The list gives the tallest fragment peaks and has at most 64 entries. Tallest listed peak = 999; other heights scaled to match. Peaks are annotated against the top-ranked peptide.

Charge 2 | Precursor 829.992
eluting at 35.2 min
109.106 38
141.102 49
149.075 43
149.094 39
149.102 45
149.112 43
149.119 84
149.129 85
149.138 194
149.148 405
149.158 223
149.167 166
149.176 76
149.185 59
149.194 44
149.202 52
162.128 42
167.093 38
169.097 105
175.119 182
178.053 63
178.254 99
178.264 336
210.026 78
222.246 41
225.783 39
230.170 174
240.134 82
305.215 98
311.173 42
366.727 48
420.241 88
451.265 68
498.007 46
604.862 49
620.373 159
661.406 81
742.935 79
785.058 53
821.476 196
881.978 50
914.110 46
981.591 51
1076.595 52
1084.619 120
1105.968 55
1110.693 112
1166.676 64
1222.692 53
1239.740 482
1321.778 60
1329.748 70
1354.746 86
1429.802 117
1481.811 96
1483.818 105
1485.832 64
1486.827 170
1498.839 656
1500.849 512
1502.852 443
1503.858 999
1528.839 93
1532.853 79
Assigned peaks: y(1) 175.12, intact tag 305.22, b(1) 420.24, y(3) 451.27, b(5) 2+ 604.86, y(7) 2+ 620.37, b(6) 2+ 661.41, b(7) 2+ 742.94, precursor-NH3 2+ 821.48, b(3) 981.59, y(6) 1110.69, y(7) 1239.74
Candidates, best first:
1. [+304.2071]-DEK[+304.2071]VQLYR (confidence 99%)
PTMs: a TMTpro tag on the N-terminus and a TMTpro tag on K3 | Monoisotopic mass: 1657.9649 Da | Explained intensity: 19% | Backbone bonds with an ion: 6 of 7 | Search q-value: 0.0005 | From protein: Cytochrome c oxidase subunit 4 isoform 1, mitochondrial (Cox4i1, P19783) | Position in protein: 76-83 | Taxon: Mus musculus | Neutral mass: 1657.969 Da | Residues whose order the peaks leave open: V4-Q5

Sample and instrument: Species sampled: Mus musculus. Experimental condition: material: heart. The digesting enzyme was trypsin. Run on Orbitrap Fusion Lumos, fragmented with HCD.